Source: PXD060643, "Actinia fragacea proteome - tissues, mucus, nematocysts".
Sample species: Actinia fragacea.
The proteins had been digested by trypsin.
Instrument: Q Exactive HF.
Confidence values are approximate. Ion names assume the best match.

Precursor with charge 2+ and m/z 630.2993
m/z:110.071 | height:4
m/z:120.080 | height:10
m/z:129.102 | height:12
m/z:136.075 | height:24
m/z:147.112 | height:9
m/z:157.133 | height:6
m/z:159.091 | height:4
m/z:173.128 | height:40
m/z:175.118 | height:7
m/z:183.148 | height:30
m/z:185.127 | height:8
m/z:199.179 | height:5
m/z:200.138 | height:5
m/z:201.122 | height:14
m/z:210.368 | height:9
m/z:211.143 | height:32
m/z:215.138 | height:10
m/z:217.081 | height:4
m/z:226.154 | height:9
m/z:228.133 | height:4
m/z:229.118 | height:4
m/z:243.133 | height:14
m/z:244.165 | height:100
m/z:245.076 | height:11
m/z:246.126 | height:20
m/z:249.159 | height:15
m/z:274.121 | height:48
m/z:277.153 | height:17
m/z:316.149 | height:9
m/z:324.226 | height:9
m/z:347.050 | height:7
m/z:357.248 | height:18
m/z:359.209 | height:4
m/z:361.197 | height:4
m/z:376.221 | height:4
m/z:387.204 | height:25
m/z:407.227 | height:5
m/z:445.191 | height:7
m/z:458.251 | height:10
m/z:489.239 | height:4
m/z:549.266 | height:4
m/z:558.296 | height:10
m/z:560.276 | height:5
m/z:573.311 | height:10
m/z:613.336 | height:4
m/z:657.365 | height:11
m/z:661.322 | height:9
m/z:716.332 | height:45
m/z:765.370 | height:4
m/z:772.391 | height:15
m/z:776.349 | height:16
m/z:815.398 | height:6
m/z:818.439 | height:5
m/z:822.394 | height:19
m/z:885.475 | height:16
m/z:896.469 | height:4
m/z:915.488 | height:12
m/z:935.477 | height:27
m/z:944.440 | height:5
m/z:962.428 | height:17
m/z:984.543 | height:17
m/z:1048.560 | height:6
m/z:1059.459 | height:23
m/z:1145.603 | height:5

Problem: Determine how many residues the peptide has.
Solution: Residues: 10.

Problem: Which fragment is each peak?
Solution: y5 = 716.332, a2 = 173.128, y8 = 1059.459, b2 = 201.122, b3 = 316.149, y1 = 175.118, b4 = 445.191, y6 = 815.398, y7 = 944.440, y2 = 361.197, immonium W = 159.091

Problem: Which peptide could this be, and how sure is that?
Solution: SIDEVPEEWR
Confidence: 0.99
Likely co-fragmented peptide: IPIIGTEQYPK (2+), giving y1 = 147.112, b2 = 211.143, y2 = 244.165, b3 = 324.226, y3 = 407.227, y6 = 765.370, y7 = 822.394, y8 = 935.477, y9 = 1048.560